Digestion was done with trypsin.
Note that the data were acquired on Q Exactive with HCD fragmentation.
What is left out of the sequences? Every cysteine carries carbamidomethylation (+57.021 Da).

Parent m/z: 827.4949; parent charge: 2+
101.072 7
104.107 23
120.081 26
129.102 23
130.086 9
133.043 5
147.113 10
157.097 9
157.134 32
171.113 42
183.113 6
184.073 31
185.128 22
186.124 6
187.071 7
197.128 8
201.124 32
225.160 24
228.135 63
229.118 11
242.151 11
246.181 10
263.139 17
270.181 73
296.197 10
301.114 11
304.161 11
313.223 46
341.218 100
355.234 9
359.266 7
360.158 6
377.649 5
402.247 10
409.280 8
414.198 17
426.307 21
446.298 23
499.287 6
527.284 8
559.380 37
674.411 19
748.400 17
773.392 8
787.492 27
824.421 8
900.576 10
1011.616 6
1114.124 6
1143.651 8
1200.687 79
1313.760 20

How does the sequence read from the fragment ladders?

A precursor at m/z 827.4949 with charge 2+ means a neutral mass of 1652.975 Da.

Stepping through the y ions from the C-terminus, beginning from water plus a proton (19.018):
y1 147.113: +128.095 = K
y2 246.181: +99.068 = V
y3 359.266: +113.085 = L/I
y4 446.298: +87.032 = S
y5 559.380: +113.082 = L/I
y6 674.411: +115.031 = D
y7 787.492: +113.081 = L/I
y8 900.576: +113.084 = L/I
y10 1143.651: +243.075 = tentatively D + Q, or E + N, order unknown
y11 1200.687: +57.036 = G
y12 1313.760: +113.073 = L/I
From the final y ion to the whole peptide (MH+): 340.22 = a gap of unknown composition

b fragments, read from the N-terminus, starting with one proton (1.007):
b2 171.113: +170.106 = tentatively A + V, or G + L/I, order unknown
b3 270.181: +99.068 = V
b4 341.218: +71.037 = A

These singly charged ions give only part of the sequence: (170.106 Da)VALG(243.075 Da)LLDLSLVK. L stands for leucine or isoleucine, which have the same mass.

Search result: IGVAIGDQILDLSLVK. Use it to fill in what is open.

170.106 Da is IG, whose residues add up to 170.106.
243.075 Da is DQ, whose residues add up to 243.086.
Its calculated mass is 1652.971 Da, and the precursor gives 1652.975.

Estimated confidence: firm
Ion assignments:
- imm Q, 101.072
- y1-H2O+, 129.102
- y1-NH3+, 130.086
- y1+, 147.113
- GV internal, 157.097
- AI-CO internal, 157.134
- b2+, 171.113
- LS-H2O internal, 183.113
- AI internal, 185.128
- LS internal, 201.124
- GVA internal, 228.135
- LD internal, 229.118
- QI internal, 242.151
- y2+, 246.181
- b3+, 270.181
- GDQ internal, 301.114
- a4+, 313.223
- b4+, 341.218
- QIL internal, 355.234
- y3+, 359.266
- IGDQ internal, 414.198
- y4+, 446.298
- y5+, 559.380
- y6+, 674.411
- y7+, 787.492
- y8+, 900.576
- y9-NH3+, 1011.616
- y10+, 1143.651
- y11+, 1200.687
- y12+, 1313.760